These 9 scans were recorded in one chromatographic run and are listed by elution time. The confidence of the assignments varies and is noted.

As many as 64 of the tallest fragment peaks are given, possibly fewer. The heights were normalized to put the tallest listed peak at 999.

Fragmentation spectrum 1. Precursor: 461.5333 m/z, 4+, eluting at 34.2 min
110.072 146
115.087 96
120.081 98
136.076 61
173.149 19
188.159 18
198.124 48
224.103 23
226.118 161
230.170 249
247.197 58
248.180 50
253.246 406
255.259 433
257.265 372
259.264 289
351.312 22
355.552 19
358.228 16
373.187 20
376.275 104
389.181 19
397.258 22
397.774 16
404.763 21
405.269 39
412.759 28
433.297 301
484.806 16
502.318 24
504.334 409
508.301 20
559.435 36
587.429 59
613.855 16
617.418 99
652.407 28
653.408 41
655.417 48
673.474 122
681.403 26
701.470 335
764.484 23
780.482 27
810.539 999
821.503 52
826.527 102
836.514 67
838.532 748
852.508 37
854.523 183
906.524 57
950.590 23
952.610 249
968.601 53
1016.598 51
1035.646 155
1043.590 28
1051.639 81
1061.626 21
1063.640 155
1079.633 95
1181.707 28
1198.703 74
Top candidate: [TMT6plex]-K[TMT6plex]NHP[Oxidation]QFLAGK[TMT6plex]
Estimated probability: 40%
Also possible: [TMT6plex]-K[TMT6plex]NH[Oxidation]PQFLAGK[TMT6plex], probability 30%
Fragment annotation, assuming the first:
110.072  H immonium
120.081  F immonium
230.170  cleaved tag
376.275  y1
389.181  internal P[Oxidation]QF
433.297  y2
504.334  y3
559.435  a1
587.429  b1
613.855  b6^2+
617.418  y4
673.474  a2
701.470  b2
764.484  y5
810.539  a3
821.503  b3-17
838.532  b3
1051.639  a5
1061.626  b5-18
1079.633  b5

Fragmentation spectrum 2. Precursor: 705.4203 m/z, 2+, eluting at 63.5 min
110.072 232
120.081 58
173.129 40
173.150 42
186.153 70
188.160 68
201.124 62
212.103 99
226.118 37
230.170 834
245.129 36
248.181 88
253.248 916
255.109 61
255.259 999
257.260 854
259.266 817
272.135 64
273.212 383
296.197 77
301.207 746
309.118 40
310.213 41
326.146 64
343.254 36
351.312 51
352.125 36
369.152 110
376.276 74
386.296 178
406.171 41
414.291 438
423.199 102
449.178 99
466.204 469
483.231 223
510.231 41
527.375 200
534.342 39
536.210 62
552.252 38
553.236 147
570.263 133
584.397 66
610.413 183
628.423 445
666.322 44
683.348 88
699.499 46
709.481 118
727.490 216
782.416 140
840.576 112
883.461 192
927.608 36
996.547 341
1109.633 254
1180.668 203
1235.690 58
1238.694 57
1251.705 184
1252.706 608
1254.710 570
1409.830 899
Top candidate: [TMT6plex]-AILTVLSPND[Dehydrated]R
Estimated probability: 85%
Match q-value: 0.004
Fragment annotation:
230.170  cleaved tag
255.109  y2-17
272.135  y2
273.212  a1
301.207  b1
309.118  internal PND[Dehydrated]
369.152  y3-17
386.296  a2
414.291  b2
466.204  y4-17
483.231  y4
527.375  b3
552.252  y5-18
553.236  y5-17
570.263  y5
610.413  b4-18
628.423  b4
666.322  y6-17
683.348  y6
699.499  a5
709.481  b5-18
727.490  b5
782.416  y7
840.576  b6
883.461  y8
927.608  b7
996.547  y9
1109.633  y10
1409.830  precursor

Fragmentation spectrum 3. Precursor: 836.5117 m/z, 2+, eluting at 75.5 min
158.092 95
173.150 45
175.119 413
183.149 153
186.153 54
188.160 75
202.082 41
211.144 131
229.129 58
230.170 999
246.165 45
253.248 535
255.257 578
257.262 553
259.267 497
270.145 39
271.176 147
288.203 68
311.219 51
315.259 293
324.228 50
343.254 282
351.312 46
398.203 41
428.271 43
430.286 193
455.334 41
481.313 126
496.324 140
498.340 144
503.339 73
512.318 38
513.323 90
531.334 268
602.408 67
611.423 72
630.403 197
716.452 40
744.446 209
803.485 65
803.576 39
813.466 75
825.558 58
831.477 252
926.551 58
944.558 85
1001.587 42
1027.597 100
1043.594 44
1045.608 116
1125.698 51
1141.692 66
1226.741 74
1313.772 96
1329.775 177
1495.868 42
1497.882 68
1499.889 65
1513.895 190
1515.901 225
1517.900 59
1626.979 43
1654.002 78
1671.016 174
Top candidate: unidentified

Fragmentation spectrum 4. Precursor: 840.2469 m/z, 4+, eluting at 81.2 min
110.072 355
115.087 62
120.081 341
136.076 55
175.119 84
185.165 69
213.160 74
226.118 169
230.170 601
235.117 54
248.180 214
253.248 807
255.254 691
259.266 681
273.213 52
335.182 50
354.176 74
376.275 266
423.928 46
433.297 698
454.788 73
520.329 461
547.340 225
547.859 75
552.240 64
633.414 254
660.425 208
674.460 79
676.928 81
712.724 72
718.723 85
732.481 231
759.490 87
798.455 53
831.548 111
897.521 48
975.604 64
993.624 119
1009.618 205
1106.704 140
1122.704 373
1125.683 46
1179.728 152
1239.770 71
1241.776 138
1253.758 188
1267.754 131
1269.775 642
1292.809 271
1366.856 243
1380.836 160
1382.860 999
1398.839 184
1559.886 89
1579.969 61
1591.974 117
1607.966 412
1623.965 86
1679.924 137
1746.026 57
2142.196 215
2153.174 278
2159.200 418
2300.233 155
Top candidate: [TMT6plex]-SK[TMT6plex]PHTIFLP[Oxidation]QQTDADFILVVLSGK[TMT6plex]
Estimated probability: 65%
Fragment annotation:
110.072  H immonium
120.081  F immonium
230.170  cleaved tag
376.275  y1
423.928  b7^3+
433.297  y2
454.788  b4^2+
520.329  y3
633.414  y4
674.460  b2
718.723  b15^3+
732.481  y5
831.548  y6
1009.618  b5
1122.704  b6
1241.776  a7
1269.775  b7
1382.860  b8
1623.965  b10

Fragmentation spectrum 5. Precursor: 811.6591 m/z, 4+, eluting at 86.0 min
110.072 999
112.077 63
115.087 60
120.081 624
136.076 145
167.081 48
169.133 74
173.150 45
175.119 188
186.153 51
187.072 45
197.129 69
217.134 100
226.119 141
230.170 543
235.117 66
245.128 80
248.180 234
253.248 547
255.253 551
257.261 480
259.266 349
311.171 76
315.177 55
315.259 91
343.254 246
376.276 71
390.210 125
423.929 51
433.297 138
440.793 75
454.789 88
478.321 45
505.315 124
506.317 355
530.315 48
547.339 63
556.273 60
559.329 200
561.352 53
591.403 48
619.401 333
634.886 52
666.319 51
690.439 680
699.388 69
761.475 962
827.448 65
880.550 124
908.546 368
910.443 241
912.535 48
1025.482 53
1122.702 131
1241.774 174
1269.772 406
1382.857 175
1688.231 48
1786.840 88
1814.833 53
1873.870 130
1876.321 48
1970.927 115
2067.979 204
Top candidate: [TMT6plex]-LYIAAFHMPPSSGSAPVNLEPFFESAGR with a sodium ion in place of a proton (+21.982 Da) (unlocalised)
Estimated probability: 90%
Species: Pisum sativum
Fragment annotation:
110.072  H immonium
120.081  F immonium
136.076  Y immonium
169.133  internal PV-28
175.119  y1
197.129  internal PV
217.134  internal PF-28
230.170  cleaved tag
245.128  internal PF
311.171  internal PVN
315.259  a1
343.254  b1
390.210  y4
478.321  a2
506.317  b2
591.403  a3
619.401  b3
666.319  y6
690.439  b4
761.475  b5
880.550  a6
908.546  b6
910.443  y8
1025.482  y20-18^2+
1786.840  y17
1873.870  y18
1970.927  y19
2067.979  y20

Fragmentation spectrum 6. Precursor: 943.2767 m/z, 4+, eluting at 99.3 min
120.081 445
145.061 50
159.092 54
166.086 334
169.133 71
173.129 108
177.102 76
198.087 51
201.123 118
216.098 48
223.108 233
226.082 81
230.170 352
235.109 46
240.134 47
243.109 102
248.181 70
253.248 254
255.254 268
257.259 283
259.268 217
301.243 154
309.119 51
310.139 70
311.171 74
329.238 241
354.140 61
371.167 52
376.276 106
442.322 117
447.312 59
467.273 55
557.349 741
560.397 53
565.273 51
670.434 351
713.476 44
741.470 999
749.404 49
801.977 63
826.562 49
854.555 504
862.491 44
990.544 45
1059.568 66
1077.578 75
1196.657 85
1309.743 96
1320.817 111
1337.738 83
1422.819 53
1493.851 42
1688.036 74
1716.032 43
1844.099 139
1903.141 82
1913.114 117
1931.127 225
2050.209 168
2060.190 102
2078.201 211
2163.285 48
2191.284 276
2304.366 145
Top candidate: [TMT6plex]-VLDLAIPVNRPGQIQSFLLSGNQNQQSILSGFS
Estimated probability: 45%
Also possible: [TMT6plex]-VLDLAIPVNRPGQLQSFLLSGNQNQQSILSGFS, probability 45%
Fragment annotation, assuming the first:
120.081  F immonium
145.061  internal SG
173.129  internal LS-28
198.087  internal QS-18
201.123  internal LS
216.098  internal QS
230.170  cleaved tag
235.109  y2-18
243.109  internal NQ
301.243  a1
310.139  y3
311.171  internal PVN
329.238  b1
371.167  internal QNQ
442.322  b2
467.273  internal PVNR
557.349  b3
670.434  b4
713.476  a5
741.470  b5
801.977  b13^2+
826.562  a6
854.555  b6
1320.817  b10
1688.036  a14
1716.032  b14
1844.099  b15
1903.141  a16
1913.114  b16-18
1931.127  b16
2050.209  a17
2060.190  b17-18
2078.201  b17
2163.285  a18
2191.284  b18
2304.366  b19

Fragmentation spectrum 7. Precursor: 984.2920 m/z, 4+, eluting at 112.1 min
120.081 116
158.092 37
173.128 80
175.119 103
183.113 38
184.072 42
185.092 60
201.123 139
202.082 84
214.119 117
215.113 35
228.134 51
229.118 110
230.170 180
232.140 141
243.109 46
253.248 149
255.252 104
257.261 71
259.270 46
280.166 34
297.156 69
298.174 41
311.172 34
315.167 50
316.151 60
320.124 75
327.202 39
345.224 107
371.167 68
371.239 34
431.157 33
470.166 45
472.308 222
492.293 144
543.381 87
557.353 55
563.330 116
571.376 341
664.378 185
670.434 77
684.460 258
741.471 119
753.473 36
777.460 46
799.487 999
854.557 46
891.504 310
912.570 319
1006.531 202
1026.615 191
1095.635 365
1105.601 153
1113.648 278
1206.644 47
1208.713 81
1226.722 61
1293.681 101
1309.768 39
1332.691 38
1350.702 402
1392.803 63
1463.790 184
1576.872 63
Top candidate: K[TMT6plex]NVLDINSLTTVGGVIGQGFDILGSTVDNLTAFLGR
Estimated probability: 99%
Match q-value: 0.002
Fragment annotation:
120.081  F immonium
158.092  y1-17
173.128  internal SL-28
175.119  y1
183.113  internal SL-18
184.072  internal NS-18
201.123  internal SL
202.082  internal NS
214.119  internal NV
215.113  y2-17
228.134  internal IN
229.118  internal LD
230.170  cleaved tag
232.140  y2
243.109  internal GQG
297.156  internal INS-18
315.167  internal INS
316.151  internal TVD
320.124  internal GFD
327.202  internal NVL
345.224  y3
472.308  b2
492.293  y4
543.381  a3
563.330  y5
571.376  b3
664.378  y6
684.460  b4
777.460  y7
799.487  b5
891.504  y8
912.570  b6
1006.531  y9
1026.615  b7
1095.635  b8-18
1105.601  y10
1113.648  b8
1206.644  y11
1208.713  b9-18
1226.722  b9
1293.681  y12
1309.768  b10-18
1332.691  y13-18
1350.702  y13
1463.790  y14
1576.872  y15

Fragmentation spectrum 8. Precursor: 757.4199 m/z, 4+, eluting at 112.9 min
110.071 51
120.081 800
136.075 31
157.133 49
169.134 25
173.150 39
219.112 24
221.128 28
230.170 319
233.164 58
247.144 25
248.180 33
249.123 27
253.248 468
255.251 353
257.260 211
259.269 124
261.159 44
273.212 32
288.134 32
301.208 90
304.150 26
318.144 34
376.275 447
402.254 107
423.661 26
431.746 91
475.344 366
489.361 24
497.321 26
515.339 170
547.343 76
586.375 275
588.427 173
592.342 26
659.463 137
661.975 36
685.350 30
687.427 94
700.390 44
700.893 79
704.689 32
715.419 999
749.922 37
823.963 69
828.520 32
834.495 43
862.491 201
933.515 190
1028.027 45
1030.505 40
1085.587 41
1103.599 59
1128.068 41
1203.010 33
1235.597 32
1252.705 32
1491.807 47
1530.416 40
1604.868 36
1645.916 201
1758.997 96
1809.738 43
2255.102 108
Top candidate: [TMT6plex]-ATLAEFASTFIFVFAGEGSGLALVK[TMT6plex], carrying a sodium ion in place of a proton (+21.982 Da) at an undetermined site
Estimated probability: 90%
Species: Pisum sativum
Fragment annotation:
120.081  F immonium
219.112  internal FA
221.128  internal TF-28
230.170  cleaved tag
233.164  internal FI-28
247.144  internal FV
249.123  internal TF
261.159  internal FI
273.212  a1
301.208  b1
376.275  y1
402.254  b2
475.344  y2
497.321  b3-18
515.339  b3
586.375  b4
588.427  y3
659.463  y4
687.427  a5
700.390  y12^2+
715.419  b5
749.922  y13^2+
834.495  a6
862.491  b6
933.515  b7
1103.599  b9-18
1252.705  y11
1645.916  y14
1758.997  y15
2255.102  b20

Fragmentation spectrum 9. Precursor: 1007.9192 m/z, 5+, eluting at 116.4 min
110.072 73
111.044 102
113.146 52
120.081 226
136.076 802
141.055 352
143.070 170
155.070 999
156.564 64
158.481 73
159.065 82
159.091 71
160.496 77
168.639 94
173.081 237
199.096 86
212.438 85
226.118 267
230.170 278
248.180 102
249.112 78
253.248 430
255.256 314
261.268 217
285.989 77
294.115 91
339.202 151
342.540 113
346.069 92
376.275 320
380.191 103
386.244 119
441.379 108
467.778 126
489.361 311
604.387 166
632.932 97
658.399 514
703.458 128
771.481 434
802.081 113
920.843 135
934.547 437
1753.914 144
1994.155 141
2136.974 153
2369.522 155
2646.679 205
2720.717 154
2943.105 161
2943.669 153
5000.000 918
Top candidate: [+229.1629]-VSLELYYESLC[+45.9877]PYC[+45.9877]ANFIVNYLPQIFQQEDLLSIVDLK[+229.1629] isolated at M+2
Estimated probability: 50%
Fragment annotation:
120.081  F immonium
136.076  Y immonium
230.170  cleaved tag
339.202  internal LPQ
376.275  y1
489.361  y2
604.387  y3
658.399  b4
703.458  y4
771.481  b5
934.547  b6

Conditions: Sample from Lathyrus oleraceus subsp. oleraceus. Proteins were subjected to digestion with trypsin. The measurements were made on Q Exactive.